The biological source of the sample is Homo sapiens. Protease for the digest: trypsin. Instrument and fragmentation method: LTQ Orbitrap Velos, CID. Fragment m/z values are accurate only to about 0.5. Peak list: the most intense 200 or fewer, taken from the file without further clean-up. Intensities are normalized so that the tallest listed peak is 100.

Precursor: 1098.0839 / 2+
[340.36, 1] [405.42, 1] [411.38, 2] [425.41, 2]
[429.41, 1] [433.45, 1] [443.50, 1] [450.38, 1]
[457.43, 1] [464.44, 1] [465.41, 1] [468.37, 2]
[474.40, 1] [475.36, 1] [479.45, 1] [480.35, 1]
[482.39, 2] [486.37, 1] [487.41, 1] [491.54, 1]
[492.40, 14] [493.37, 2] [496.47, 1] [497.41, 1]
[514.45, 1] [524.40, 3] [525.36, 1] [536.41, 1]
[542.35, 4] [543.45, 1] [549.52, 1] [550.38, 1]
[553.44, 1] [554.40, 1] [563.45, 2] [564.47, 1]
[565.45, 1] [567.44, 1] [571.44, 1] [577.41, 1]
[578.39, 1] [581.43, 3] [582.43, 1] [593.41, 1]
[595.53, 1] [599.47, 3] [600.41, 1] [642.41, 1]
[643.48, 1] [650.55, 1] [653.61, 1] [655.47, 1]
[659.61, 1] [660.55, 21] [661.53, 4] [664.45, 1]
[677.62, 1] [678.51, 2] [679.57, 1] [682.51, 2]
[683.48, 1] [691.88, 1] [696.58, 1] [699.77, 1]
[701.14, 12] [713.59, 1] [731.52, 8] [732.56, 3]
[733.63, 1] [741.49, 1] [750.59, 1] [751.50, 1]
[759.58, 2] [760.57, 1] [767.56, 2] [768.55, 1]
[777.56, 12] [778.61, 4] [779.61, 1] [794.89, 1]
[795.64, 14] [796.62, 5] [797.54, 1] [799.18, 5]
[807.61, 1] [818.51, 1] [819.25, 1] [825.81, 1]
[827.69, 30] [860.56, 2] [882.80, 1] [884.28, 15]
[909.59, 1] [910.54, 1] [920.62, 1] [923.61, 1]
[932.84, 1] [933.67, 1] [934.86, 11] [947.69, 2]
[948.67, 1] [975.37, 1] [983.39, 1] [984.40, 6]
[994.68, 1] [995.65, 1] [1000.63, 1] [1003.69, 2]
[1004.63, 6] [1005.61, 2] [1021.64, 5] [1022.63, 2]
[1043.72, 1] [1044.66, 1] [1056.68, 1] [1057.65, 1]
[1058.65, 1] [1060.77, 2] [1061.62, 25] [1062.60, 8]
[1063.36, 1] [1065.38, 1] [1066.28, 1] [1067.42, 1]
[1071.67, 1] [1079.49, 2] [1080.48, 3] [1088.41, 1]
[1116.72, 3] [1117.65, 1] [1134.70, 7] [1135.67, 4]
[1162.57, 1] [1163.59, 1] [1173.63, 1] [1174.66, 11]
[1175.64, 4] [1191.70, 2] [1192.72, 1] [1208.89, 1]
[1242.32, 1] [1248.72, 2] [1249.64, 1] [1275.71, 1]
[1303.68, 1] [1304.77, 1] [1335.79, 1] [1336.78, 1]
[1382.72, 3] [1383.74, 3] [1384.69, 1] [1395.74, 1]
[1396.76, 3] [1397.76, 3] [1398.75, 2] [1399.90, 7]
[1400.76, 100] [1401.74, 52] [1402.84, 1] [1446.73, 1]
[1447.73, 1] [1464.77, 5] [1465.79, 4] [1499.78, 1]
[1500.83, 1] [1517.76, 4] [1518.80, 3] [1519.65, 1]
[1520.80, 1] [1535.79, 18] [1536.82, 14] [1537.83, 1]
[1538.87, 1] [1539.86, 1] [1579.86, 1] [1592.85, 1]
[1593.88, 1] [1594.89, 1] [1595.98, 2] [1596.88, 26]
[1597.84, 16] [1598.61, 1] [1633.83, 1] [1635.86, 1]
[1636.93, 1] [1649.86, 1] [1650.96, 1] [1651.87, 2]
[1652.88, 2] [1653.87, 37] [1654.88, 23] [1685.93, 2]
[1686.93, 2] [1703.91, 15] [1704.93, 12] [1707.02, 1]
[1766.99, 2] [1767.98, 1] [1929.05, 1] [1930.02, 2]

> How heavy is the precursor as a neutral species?
2194.153 Da, i.e. (m/z − 1.00728) × 2.

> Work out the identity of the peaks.
492.40 -> y4, 563.45 -> y5, 660.55 -> y6, 731.52 -> y7, 947.69 -> y9, 1004.63 -> y10, 1061.62 -> y11, 1174.66 -> y12, 1400.76 -> y14, 701.14 -> y14++, 1596.88 -> y16, 799.18 -> y16++, 1653.87 -> y17, 827.69 -> y17++, 884.28 -> y18++, 934.86 -> y19++, 542.35 -> b5, 599.47 -> b6, 795.64 -> b8, 1021.64 -> b10, 1134.70 -> b11, 1191.70 -> b12, 1464.77 -> b15, 1535.79 -> b16, 1703.91 -> b18, 1382.72 -> y14-H2O, 524.40 -> b5-H2O, 581.43 -> b6-H2O, 678.51 -> b7-H2O, 777.56 -> b8-H2O, 1116.72 -> b11-H2O, 1517.76 -> b16-H2O, 493.37 -> y4 isotope, 525.36 -> b5-H2O isotope, 543.45 -> b5 isotope, 564.47 -> y5 isotope, 582.43 -> b6-H2O isotope, 600.41 -> b6 isotope, 661.53 -> y6 isotope, 679.57 -> b7-H2O isotope, 732.56 -> y7 isotope, 778.61 -> b8-H2O isotope, 796.62 -> b8 isotope, 948.67 -> y9 isotope, 1005.61 -> y10 isotope, 1022.63 -> b10 isotope, 1062.60 -> y11 isotope, 1117.65 -> b11-H2O isotope, 1135.67 -> b11 isotope, 1175.64 -> y12 isotope, 1192.72 -> b12 isotope, 1401.74 -> y14 isotope, 1465.79 -> b15 isotope, 1518.80 -> b16-H2O isotope, 1536.82 -> b16 isotope, 1597.84 -> y16 isotope, 1654.88 -> y17 isotope, 1704.93 -> b18 isotope

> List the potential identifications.
LDVTLGPVPEIGGSEAPAPQNK(+6.02)
Confidence: secure
Not ruled out: n/a

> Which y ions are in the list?
y4, y5, y6, y7, y9, y10, y11, y12, y14, y16, y17, y18 and y19.

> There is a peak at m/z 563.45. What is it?
The peak at m/z 563.45 is assigned to y5, which represents the last 5 residues (APQNK), charge 1+.